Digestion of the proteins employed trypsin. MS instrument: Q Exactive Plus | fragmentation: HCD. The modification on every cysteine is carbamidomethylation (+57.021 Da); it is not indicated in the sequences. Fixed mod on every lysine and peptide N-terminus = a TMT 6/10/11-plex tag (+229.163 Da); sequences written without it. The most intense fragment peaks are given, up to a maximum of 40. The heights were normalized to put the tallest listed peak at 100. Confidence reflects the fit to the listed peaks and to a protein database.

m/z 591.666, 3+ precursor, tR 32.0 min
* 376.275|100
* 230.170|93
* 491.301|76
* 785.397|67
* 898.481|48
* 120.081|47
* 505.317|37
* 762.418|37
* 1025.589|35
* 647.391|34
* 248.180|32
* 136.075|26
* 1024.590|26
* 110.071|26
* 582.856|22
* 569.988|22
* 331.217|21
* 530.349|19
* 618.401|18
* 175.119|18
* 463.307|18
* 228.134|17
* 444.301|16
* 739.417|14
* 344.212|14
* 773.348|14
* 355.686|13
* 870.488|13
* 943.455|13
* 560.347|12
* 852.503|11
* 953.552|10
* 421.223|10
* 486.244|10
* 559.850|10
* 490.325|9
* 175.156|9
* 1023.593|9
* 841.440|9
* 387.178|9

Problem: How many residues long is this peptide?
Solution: It contains 13 residues.

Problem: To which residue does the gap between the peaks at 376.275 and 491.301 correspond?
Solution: The peaks are 115.026 apart, matching aspartate (D) with residue mass 115.027.

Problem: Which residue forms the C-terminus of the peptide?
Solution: Residue: lysine (K).

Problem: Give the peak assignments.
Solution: 376.275 is y1, 491.301 is y2, 647.391 is y4, 762.418 is y5, 344.212 is b1, 785.397 is b6, 898.481 is b7, 870.488 is a7, 228.134 is GGI internal, 230.170 is intact tag

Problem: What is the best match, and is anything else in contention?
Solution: {"NPETGGIIDGVDK": 0.99}

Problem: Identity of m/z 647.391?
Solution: Ion y4 is the peak at m/z 647.391: the last 4 residues (GVDK), charge 1+.

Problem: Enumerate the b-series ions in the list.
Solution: b1, b6 and b7.

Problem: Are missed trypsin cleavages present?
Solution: None were missed.

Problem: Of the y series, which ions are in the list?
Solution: y1, y2, y4 and y5.